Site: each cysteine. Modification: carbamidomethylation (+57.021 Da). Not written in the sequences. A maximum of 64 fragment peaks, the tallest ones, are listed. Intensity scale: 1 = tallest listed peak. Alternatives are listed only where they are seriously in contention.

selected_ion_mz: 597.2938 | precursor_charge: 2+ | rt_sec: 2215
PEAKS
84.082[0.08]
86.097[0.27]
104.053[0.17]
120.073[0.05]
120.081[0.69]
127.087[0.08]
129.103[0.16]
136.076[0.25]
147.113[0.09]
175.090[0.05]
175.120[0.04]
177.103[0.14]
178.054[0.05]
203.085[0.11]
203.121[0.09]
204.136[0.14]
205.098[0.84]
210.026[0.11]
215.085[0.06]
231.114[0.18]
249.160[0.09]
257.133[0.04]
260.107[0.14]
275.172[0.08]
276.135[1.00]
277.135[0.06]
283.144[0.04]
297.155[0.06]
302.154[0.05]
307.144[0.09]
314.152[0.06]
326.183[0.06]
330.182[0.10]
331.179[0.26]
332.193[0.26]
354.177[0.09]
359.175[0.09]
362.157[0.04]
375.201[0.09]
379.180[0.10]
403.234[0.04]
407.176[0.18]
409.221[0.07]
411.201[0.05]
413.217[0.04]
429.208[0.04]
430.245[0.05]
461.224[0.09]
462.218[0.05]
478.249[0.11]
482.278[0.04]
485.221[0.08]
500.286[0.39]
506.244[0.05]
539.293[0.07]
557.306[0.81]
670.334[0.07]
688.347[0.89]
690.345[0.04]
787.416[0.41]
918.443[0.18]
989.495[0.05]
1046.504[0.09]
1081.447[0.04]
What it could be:
  FGAMVMGPAGAGK | 99%
Modified residues: none
Error: -0.2 ppm
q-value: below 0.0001
Protein match: GPN-loop GTPase 3 (FGRRES_15740, Q4IQT8)
Protein's organism: Gibberella zeae
Explained peaks:
immonium K-NH3	84.082
immonium M	104.053
immonium F	120.081
y1-H2O	129.103
y1	147.113
internal AM-CO	175.090
a2	177.103
internal AM	203.085
y2	204.136
b2	205.098
internal GAM	260.107
y3	275.172
b3	276.135
internal PAGA	297.155
internal AMV	302.154
y4	332.193
internal PAGAG	354.177
internal GAMV	359.175
internal MVM	362.157
a4	379.180
y5	403.234
b4	407.176
a5	478.249
y6	500.286
b5	506.244
y7	557.306
y8	688.347
y9	787.416
y11	989.495

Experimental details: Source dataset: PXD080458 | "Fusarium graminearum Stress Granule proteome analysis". Derived from Fusarium graminearum. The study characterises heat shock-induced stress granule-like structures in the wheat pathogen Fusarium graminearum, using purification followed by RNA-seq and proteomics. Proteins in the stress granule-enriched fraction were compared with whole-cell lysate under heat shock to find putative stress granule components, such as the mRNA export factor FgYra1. Experimental condition: extract: stress granule-enriched fraction. Digestion of the proteins employed trypsin. What were the spectra measured on? Q Exactive.